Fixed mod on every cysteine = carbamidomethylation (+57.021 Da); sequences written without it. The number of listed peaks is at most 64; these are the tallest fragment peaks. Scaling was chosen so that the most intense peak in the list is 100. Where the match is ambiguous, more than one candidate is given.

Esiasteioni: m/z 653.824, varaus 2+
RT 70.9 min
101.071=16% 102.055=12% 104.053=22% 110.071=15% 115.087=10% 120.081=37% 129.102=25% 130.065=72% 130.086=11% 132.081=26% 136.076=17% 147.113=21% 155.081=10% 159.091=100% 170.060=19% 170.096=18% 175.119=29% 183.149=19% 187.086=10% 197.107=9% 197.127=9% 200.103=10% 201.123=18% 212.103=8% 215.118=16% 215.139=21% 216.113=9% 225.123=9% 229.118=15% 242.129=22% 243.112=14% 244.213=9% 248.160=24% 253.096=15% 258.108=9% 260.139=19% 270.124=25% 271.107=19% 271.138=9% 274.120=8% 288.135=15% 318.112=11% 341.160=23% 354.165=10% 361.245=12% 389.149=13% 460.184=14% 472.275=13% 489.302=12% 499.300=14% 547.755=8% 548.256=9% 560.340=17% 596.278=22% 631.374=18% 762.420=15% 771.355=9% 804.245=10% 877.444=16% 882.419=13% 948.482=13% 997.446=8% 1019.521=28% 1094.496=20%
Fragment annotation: 147.113 -> y1, 248.160 -> y2, 361.245 -> y3, 489.302 -> y4, 560.340 -> y5, 631.374 -> y6, 762.420 -> y7, 877.444 -> y8, 948.482 -> y9, 1019.521 -> y10, 288.135 -> b2, 129.102 -> y1-H2O, 130.086 -> y1-NH3, 472.275 -> y4-NH3, 270.124 -> b2-H2O, 341.160 -> b3-H2O, 260.139 -> a2, 258.108 -> internal AAD, 271.138 -> internal AAQ, 274.120 -> internal MAA, 318.112 -> internal ADM, 389.149 -> internal AADM, 101.071 -> Q immonium, 104.053 -> M immonium, 159.091 -> W immonium
Rank 1: WTAADMAAQITK (99%)
Modifications: none
Chemical formula: C57H91N15O18S
Theoretical neutral mass: 1305.6387 Da
Matched intensity: 44%

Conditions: The sample was prepared from Homo sapiens. HEPES/NP-40 lysis, reduction, alkylation, in-solution trypsin digestion, C18 desalting, SCX fractionation, Fe-IMAC phosphopeptide enrichment; EASY-nLC C18 nano-LC on a Q Exactive, positive-mode DDA top-10 HCD, 110 min gradient. Sample conditions: material: primary macrophages; treatment: uninfected; time: 6 h; extract: phosphopeptide enrichment (iron affinity); method: Q Exactive positive DDA top10 HCD, 110 min gradient. The data were collected using HCD fragmentation.